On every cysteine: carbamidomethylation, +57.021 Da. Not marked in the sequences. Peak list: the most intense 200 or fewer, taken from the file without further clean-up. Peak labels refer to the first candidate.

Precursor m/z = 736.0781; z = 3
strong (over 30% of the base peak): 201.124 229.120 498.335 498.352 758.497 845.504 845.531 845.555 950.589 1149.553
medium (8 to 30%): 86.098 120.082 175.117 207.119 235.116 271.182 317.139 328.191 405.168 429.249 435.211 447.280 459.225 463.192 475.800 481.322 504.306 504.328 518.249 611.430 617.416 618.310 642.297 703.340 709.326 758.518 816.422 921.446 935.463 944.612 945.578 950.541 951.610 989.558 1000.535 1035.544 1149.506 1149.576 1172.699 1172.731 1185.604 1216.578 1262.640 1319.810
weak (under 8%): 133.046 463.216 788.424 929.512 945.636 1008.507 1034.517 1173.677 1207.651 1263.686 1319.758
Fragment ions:
845.531,y7
201.124,a2
498.335,y4
758.497,y6
1149.553,b10
229.120,b2
120.082,immonium F
611.430,y5
481.322,y4-17
86.098,immonium L/I
1262.640,b11
944.612,y8
328.191,b3
271.182,y2-17
459.225,int(ESNK)
175.117,y1
1172.699,y10
989.558,y17^2+
1034.517,b9
1319.758,y11
Rank 1: DIVTESNKFDLVSFIPLLR 99%
Error: +3.6 ppm
Protein: Protein VAC14 homolog (VAC14, Q08AM6)
Location: 163-181
Measured neutral mass: 2205.212 Da
Residues the ladder does not order: D1-I2, T4-K8, P16-L18

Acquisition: Origin (species): Homo sapiens. The digesting enzyme was trypsin. Acquisition was done on TripleTOF 5600.